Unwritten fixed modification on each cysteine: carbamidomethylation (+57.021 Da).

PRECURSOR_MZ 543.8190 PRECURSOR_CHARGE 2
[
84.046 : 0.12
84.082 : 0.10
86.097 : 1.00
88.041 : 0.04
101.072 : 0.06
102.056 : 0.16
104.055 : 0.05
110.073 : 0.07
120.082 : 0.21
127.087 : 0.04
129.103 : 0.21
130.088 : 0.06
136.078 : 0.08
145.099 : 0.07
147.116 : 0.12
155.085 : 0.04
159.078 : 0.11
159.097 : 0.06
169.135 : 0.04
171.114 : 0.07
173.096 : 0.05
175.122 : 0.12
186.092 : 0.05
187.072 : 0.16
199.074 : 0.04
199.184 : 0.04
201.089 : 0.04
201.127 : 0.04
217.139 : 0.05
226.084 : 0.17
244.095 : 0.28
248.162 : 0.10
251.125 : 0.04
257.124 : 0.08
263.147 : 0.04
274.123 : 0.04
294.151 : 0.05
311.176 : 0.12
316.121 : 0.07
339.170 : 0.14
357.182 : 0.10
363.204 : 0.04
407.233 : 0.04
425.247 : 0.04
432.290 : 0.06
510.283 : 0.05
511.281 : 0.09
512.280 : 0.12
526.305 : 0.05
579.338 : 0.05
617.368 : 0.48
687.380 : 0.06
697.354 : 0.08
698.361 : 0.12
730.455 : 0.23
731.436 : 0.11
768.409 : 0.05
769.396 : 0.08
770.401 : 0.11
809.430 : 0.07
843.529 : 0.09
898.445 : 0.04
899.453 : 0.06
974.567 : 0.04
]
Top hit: ENLLGQALTK
ID confidence: almost certain
Calculated mass: 1085.6081 Da; Bonds covered: 6 of 9; Protein match: LIM domain only protein 7 (LMO7, Q8WWI1); Measured neutral mass: 1085.623 Da; Stretches of unproven order: E1-N2, G5-Q6, A7-L8
Identified fragments:
84.05  immonium E-H2O
84.08  immonium K-NH3
86.10  immonium L/I
101.07  immonium Q
102.06  a1
129.10  y1-H2O
130.09  y1-NH3
147.12  y1
171.11  int LG
186.09  int GQ
226.08  b2-H2O
244.10  b2
248.16  y2
339.17  b3-H2O
357.18  b3
432.29  y4
617.37  y6
730.46  y7
843.53  y8

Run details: The specimen is from Homo sapiens. The sample: strain: HK-2; material: cells. Proteolysis: trypsin. The measurements used Q Exactive as the mass spectrometer and HCD for fragmentation.